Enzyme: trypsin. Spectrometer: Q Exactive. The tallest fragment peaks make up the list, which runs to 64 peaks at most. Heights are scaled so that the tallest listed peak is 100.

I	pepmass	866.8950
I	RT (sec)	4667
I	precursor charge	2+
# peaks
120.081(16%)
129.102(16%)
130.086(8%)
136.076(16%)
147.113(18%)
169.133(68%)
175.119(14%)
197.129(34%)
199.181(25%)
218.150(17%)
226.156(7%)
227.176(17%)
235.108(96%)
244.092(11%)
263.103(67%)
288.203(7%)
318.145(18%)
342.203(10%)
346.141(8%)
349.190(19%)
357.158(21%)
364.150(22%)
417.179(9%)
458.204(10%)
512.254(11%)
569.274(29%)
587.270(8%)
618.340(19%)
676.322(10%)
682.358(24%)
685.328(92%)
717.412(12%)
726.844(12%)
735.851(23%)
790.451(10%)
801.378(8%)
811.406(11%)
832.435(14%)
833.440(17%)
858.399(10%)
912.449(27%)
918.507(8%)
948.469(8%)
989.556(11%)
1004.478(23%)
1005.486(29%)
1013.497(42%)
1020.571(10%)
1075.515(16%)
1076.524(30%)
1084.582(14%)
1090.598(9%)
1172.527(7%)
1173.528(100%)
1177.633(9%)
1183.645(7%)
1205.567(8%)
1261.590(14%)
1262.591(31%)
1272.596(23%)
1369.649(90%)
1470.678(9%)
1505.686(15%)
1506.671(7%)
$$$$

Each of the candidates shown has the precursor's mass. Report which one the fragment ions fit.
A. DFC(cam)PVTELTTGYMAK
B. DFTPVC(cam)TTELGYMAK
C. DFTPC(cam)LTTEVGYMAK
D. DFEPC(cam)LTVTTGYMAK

Best fit: B

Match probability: 99%
Labelled peaks: y(1) = 147.11, y(2) = 218.15, y(3) = 349.19, y(4) = 512.25, y(5) = 569.27, y(6) = 682.36, y(7) = 811.41, y(8) = 912.45, y(9) = 1013.50, y(10) = 1173.53, y(10)(2+) = 587.27, y(11) = 1272.60, y(12) = 1369.65, y(12)(2+) = 685.33, y(13)(2+) = 735.85, b(2) = 263.10, b(3) = 364.15, y(1)-H2O = 129.10, y(1)-NH3 = 130.09, y(12)-H2O(2+) = 676.32, y(13)-H2O(2+) = 726.84, b(3)-H2O = 346.14, a(2) = 235.11, PV-CO internal = 169.13, PV internal = 197.13, PVC(cam) internal = 357.16, TPVC(cam) internal = 458.20, imm. F = 120.08, imm. Y = 136.08